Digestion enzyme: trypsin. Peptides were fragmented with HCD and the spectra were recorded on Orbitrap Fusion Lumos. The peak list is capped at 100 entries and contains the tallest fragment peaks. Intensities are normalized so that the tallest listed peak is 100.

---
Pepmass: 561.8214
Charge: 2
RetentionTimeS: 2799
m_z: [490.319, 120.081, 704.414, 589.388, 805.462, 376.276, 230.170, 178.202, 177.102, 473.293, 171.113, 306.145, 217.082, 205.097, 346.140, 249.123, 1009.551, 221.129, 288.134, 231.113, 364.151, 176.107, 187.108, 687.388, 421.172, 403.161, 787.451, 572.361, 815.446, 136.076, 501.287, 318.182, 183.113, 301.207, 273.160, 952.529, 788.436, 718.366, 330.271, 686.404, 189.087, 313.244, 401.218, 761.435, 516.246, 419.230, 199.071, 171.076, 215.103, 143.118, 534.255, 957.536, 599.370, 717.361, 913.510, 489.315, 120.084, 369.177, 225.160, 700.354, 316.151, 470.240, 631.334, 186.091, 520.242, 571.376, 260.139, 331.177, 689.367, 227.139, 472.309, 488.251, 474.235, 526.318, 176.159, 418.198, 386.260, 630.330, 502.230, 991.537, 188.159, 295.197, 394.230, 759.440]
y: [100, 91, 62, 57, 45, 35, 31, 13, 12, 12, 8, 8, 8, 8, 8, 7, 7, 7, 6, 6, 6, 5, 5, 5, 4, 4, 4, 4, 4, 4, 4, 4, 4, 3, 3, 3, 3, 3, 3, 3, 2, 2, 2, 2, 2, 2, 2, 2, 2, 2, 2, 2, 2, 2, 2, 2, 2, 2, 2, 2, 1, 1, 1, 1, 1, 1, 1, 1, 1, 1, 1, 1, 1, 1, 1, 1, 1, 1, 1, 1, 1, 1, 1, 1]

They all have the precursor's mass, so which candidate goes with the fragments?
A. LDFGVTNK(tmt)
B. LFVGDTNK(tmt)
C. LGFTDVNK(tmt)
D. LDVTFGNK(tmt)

(C)

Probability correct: 99%
Fragment ions:
- immonium F, 120.081
- a2, 143.118
- b2, 171.113
- internal-GF-CO, 177.102
- internal-DV-CO, 187.108
- internal-TD-CO, 189.087
- internal-TD-H2O, 199.071
- internal-GF, 205.097
- internal-DV, 215.103
- internal-TD, 217.082
- internal-FT-CO, 221.129
- tag ion, 230.170
- internal-FT-H2O, 231.113
- internal-FT, 249.123
- internal-GFT-H2O, 288.134
- internal-GFT, 306.145
- internal-TDV, 316.151
- b3, 318.182
- internal-FTD-H2O, 346.140
- internal-FTD, 364.151
- y1, 376.276
- y5-H2O²⁺, 394.230
- b4-H2O, 401.218
- b4, 419.230
- internal-GFTD, 421.172
- y2-H2O, 472.309
- y2-NH3, 473.293
- y2, 490.319
- b5-H2O, 516.246
- b5, 534.255
- y3-H2O, 571.376
- y3-NH3, 572.361
- y3, 589.388
- y4-H2O, 686.404
- y4-NH3, 687.388
- y4, 704.414
- y5-H2O, 787.451
- y5-NH3, 788.436
- y5, 805.462
- y6, 952.529
- y7-H2O, 991.537
- y7, 1009.551